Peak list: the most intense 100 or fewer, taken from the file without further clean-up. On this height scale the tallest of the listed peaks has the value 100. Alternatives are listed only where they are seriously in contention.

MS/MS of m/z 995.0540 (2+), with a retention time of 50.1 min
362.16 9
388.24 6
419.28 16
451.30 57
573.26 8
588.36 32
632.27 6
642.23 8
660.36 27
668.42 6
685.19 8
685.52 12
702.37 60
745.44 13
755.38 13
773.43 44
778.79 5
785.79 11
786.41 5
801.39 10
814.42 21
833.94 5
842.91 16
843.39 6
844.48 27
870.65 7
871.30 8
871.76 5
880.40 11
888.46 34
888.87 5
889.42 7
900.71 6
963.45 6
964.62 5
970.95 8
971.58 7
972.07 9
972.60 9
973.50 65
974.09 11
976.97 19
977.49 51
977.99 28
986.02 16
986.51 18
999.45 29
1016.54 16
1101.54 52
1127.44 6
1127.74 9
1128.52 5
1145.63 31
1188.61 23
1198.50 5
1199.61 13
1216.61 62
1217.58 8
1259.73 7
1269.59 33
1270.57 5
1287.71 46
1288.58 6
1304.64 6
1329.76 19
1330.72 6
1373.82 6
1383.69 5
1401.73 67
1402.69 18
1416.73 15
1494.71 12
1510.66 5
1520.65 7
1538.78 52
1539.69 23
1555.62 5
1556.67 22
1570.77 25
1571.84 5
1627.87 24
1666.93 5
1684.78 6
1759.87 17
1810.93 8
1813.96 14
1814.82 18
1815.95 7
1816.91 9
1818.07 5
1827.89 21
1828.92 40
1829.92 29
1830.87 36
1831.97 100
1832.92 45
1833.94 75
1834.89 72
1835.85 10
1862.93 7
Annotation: 362.16 -> b1 | 419.28 -> b2 | 451.30 -> y1 | 573.26 -> b4 or y7(2+) | 588.36 -> y2 | 632.27 -> a5 | 642.23 -> b5-H2O | 660.36 -> b5 | 702.37 -> y3 | 745.44 -> a6 | 755.38 -> b6-H2O | 773.43 -> b6 | 801.39 -> y4 | 814.42 -> y13(2+) | 844.48 -> b7 | 888.46 -> y5 | 973.50 -> b8 | 986.02 -> p-H2O(2+) | 999.45 -> y6-NH3 | 1016.54 -> y6 | 1101.54 -> b9 | 1145.63 -> y7 | 1188.61 -> b10 | 1199.61 -> y8-NH3 | 1216.61 -> y8 | 1217.58 -> y8 iso1 | 1259.73 -> a11 | 1269.59 -> b11-H2O | 1287.71 -> b11 | 1288.58 -> b11 iso1 | 1329.76 -> y9 | 1330.72 -> y9 iso1 | 1383.69 -> b12-H2O | 1401.73 -> b12 | 1402.69 -> b12 iso1 | 1416.73 -> y10 | 1520.65 -> b13-H2O | 1538.78 -> b13 | 1539.69 -> b13 iso1 | 1570.77 -> y12 | 1571.84 -> y12 iso1 | 1627.87 -> y13
ID: [+304.2071]-GGPGSIAEQSVNHK[+304.2071] (prob. 99%)
Chemical formula: C73[13C]14H143N21[15N]4O27; Calculated monoisotopic mass: 1988.0936 Da; Mass error: -0.1 ppm; Bonds covered: 12 of 13; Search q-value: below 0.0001; Protein match: Alkaline phosphatase (KY5_4199c, A0A291QCJ4); Species: Streptomyces formicae

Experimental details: Sample from Streptomyces formicae. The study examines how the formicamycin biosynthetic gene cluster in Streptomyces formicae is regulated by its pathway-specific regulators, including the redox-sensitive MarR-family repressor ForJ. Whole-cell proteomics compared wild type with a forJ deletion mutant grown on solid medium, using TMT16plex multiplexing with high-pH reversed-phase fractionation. Conditions of this sample: material: whole-cell biomass; medium: SFM agar; time: 5 days growth. Proteolysis: trypsin. Instrument used: Orbitrap Eclipse. Fragmentation used: CID. Fragment masses are of low resolution, good to about 0.5 m/z.